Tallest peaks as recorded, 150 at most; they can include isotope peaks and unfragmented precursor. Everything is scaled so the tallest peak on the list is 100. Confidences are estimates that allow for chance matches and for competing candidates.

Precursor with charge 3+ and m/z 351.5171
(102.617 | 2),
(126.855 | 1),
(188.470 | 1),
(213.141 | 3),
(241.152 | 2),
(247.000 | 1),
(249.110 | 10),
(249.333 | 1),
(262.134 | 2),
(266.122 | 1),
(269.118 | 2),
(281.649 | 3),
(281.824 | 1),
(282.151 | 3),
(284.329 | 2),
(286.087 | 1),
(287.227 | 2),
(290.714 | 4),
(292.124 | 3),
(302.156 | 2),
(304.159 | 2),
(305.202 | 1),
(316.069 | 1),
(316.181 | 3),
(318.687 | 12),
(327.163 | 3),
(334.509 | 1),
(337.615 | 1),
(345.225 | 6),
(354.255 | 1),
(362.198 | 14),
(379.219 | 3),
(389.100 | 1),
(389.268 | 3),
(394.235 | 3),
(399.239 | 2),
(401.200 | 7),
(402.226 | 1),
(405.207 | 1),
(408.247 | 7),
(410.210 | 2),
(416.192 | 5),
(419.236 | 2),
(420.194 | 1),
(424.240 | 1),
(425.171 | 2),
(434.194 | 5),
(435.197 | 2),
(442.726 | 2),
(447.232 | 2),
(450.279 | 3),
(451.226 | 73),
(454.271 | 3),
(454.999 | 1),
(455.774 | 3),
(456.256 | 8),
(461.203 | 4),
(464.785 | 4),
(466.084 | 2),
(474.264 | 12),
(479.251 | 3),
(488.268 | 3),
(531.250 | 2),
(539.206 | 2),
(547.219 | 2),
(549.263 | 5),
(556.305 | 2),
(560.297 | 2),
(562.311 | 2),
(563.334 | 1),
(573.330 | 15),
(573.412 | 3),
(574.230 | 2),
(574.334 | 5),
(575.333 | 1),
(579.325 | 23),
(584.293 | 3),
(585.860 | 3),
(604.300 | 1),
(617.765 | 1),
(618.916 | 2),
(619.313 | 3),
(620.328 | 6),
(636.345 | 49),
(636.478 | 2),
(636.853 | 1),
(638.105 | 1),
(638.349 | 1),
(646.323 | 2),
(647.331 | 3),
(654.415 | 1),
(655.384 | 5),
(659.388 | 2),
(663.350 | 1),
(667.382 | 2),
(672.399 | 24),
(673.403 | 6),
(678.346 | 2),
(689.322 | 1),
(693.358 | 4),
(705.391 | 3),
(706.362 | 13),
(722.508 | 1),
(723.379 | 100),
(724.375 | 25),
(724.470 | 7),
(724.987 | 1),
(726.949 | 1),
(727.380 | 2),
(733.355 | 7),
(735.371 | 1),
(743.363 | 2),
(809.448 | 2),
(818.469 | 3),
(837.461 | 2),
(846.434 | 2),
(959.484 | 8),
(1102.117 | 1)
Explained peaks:
- 304.159: y2
- 451.226: y3
- 579.325: y4
- 636.345: y5
- 723.379: y6
- 362.198: y6(2+)
- 281.649: y4-17(2+)
- 619.313: y5-17
- 706.362: y6-17
- 584.293: b6-18
Match: SELSGKFER
Confidence: high
Lower-ranked matches: none
Mods: none | Elemental formula: C45H73N13O16 | Calculated monoisotopic mass: 1051.5298 Da | Precursor mass error: -0.3 ppm | Cleavages seen: 5 of 8 | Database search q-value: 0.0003 | Neutral mass: 1051.529 Da | Order not fixed by the main ion series: S1-L3, E8-R9

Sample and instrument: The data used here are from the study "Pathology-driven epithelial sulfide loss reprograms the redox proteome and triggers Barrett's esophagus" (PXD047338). Source species: Homo sapiens. Experimental condition: material: esophageal biopsy. Proteolysis: trypsin. MS used: timsTOF Pro 2.